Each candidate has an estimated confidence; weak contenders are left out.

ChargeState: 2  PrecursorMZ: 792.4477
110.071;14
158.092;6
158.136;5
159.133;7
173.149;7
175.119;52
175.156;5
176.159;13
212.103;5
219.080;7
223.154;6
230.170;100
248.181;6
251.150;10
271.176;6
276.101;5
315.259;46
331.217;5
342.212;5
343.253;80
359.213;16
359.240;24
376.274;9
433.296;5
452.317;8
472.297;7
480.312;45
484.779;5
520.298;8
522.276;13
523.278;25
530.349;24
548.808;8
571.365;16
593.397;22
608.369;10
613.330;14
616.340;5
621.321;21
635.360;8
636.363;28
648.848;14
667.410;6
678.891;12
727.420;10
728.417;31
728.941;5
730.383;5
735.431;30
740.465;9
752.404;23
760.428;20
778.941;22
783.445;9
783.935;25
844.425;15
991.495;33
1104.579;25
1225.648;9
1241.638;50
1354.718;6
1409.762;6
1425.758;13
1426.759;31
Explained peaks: 175.119 -> y1 | 359.240 -> y3 | 616.340 -> y6 | 730.383 -> y7 | 844.425 -> y8 | 991.495 -> y9 | 1104.579 -> y10 | 1241.638 -> y11 | 621.321 -> y11²⁺ | 343.253 -> b1 | 480.312 -> b2 | 593.397 -> b3 | 740.465 -> b4 | 484.779 -> b6²⁺ | 520.298 -> b7²⁺ | 548.808 -> b8²⁺ | 1225.648 -> b9 | 613.330 -> b9²⁺ | 648.848 -> b10²⁺ | 1409.762 -> b11 | 158.092 -> y1-NH3 | 271.176 -> y2-NH3 | 342.212 -> y3-NH3 | 315.259 -> a1 | 452.317 -> a2 | 783.445 -> precursor-H2O²⁺ | 783.935 -> precursor-NH3²⁺ | 223.154 -> internal HL-CO | 251.150 -> internal HL | 110.071 -> imm H | 230.170 -> tag ion
Top hit: [TMT6plex]-IHLFNNAGEAIR
Posterior probability: 0.99
Modifications: a TMT 6/10/11-plex tag on the N-terminus
Precursor error: +1.6 ppm
Matched intensity: 61%
Bonds covered: 11 of 11
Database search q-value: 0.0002
Organism: Oceanidesulfovibrio marinus
Measured neutral mass: 1582.881 Da

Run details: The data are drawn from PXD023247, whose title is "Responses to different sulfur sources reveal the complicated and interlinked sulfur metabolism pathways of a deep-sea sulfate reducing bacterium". Source organism: Oceanidesulfovibrio marinus. The sample: run type: fraction series; strain: CS1; material: cells. Enzyme used for proteolysis: trypsin. Acquisition: HCD on Q Exactive Plus.